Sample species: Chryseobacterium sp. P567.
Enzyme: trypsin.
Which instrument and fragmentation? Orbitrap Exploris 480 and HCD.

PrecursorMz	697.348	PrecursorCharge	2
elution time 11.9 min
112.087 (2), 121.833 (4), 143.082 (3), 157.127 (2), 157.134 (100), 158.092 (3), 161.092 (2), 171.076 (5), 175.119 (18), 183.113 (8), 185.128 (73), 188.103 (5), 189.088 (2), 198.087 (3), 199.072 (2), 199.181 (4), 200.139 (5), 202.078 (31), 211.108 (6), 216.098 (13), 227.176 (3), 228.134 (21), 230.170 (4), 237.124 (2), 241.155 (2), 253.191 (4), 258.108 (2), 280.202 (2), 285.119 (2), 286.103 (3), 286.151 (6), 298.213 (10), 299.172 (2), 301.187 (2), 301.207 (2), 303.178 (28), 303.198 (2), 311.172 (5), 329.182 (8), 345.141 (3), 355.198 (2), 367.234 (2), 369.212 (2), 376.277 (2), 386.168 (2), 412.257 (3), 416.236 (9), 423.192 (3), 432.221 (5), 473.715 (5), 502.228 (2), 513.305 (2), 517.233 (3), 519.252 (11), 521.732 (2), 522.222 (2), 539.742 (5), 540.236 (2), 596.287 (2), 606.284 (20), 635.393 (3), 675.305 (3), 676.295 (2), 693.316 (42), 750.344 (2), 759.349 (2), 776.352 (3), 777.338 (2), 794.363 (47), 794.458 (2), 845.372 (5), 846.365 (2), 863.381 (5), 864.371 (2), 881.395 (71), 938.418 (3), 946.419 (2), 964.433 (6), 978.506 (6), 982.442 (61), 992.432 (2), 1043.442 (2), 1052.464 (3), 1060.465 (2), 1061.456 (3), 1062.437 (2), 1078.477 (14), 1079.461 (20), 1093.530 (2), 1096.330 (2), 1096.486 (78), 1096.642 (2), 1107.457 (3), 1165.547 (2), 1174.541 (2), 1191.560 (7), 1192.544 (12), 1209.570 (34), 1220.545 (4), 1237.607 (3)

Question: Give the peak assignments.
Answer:
* 175.12 = y1 +R
* 303.18 = y2 +Q
* 432.22 = y3 +E
* 519.25 = y4 +S
* 606.28 = y5 +S
* 693.32 = y6 +S
* 794.36 = y7 +T
* 881.40 = y8 +S
* 982.44 = y9 +T
* 1096.49 = y10 +N
* 1209.57 = y11 +L
* 185.13 = b2 +AI
* 298.21 = b3 +L
* 412.26 = b4 +N
* 513.31 = b5 +T
* 158.09 = y1-17
* 286.15 = y2-17
* 502.23 = y4-17
* 675.31 = y6-18
* 676.30 = y6-17
* 776.35 = y7-18
* 777.34 = y7-17
* 863.38 = y8-18
* 864.37 = y8-17
* 964.43 = y9-18
* 1078.48 = y10-18
* 1079.46 = y10-17
* 539.74 = y10-18^2+
* 540.24 = y10-17^2+
* 1191.56 = y11-18
* 1192.54 = y11-17
* 596.29 = y11-18^2+
* 280.20 = b3-18
* 157.13 = a2
* 161.09 = internal TS-28
* 171.08 = internal TS-18
* 188.10 = internal NT-28
* 189.09 = internal TS
* 198.09 = internal NT-18
* 199.18 = internal IL-28
* 200.14 = internal LN-28
* 216.10 = internal NT
* 227.18 = internal IL
* 228.13 = internal LN
* 258.11 = internal EQ
* 311.17 = internal LNT-18
* 329.18 = internal LNT
* 345.14 = internal SEQ
* 112.09 = imm R-17

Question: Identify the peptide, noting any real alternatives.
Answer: AILNTSTSSSEQR (0.99)

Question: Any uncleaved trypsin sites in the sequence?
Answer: No missed cleavages.